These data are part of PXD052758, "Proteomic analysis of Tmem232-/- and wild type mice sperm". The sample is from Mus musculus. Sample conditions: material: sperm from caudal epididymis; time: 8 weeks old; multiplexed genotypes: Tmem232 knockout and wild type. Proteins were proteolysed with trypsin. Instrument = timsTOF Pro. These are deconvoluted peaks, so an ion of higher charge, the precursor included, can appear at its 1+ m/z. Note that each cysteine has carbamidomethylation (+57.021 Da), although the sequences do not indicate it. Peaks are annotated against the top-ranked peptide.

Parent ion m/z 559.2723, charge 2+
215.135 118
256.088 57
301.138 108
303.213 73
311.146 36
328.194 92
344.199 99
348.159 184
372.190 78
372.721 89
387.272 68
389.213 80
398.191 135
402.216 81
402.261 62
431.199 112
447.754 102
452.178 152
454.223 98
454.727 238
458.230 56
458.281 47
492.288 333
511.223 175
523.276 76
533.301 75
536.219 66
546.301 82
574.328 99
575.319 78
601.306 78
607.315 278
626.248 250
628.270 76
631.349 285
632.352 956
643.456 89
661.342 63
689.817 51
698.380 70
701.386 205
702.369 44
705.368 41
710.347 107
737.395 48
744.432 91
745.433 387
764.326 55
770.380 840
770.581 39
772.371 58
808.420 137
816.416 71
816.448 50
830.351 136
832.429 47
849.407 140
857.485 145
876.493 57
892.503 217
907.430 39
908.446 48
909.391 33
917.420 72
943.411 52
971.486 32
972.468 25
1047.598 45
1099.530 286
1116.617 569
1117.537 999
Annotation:
ion	m/z
y4	492.288
y5	607.315
y6	770.380
y7	907.430
y7²⁺	454.223
b3	348.159
b4	511.223
b5	626.248
b7	830.351
b8	943.411
y3-NH3	328.194
p	1117.537
Match: (-17.03)-QVHYDFGLR (0.99)
Modifications: cyclisation to pyroglutamate on the N-terminus
Theoretical neutral mass: 1116.5352 Da
Share of listed intensity explained: 33%
Observed mass: 1116.530 Da
Residues whose order the peaks leave open: Q1-V2, F6-G7